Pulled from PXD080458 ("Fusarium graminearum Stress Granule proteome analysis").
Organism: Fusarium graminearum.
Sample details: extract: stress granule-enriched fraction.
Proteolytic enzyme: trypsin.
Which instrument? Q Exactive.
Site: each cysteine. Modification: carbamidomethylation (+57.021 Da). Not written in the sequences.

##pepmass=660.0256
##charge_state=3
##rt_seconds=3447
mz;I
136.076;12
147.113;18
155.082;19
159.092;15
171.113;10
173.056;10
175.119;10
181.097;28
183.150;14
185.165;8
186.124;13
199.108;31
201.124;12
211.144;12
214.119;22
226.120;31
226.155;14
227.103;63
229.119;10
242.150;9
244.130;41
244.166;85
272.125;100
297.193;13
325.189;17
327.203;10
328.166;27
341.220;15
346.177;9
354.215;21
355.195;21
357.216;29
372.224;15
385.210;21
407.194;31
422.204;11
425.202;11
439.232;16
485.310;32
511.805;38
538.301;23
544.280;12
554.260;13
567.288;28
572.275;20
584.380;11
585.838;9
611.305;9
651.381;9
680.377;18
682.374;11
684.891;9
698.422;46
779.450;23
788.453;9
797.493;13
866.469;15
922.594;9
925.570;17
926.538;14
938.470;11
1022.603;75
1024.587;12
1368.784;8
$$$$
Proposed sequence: N(+0.98)GVIPEPTFPGAVNVIQPK
ID confidence: 0.98
PTMs: deamidation on N1 | Chemical formula: C91H144N22O27 | Monoisotopic mass: 1977.0571 Da | Precursor error: -1.1 ppm | Share of listed intensity explained: 75% | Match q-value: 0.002 | Measured neutral mass: 1977.055 Da
Labelled peaks:
147.113 → y1
155.082 → internal PG
171.113 → internal AV
173.056 → b2
181.097 → internal PT-H2O
183.150 → internal IP-CO
186.124 → internal VN-CO
199.108 → internal PT
211.144 → internal IP
214.119 → internal VN
226.120 → internal QP
226.155 → y2-H2O
227.103 → internal PE
242.150 → internal IQ
244.130 → a3
244.166 → y2
272.125 → b3
325.189 → internal PGAV
327.203 → internal NVI
328.166 → internal PTF-H2O
341.220 → internal VIQ
346.177 → internal PTF
354.215 → y3-H2O
355.195 → y3-NH3
357.216 → a4
372.224 → y3
385.210 → b4
425.202 → internal PEPT
439.232 → internal PGAVN
485.310 → y4
511.805 → y10(2+)
538.301 → internal PGAVNV
572.275 → internal PEPTF
584.380 → y5
611.305 → b6
698.422 → y6
797.493 → y7
938.470 → b9-H2O
1022.603 → y10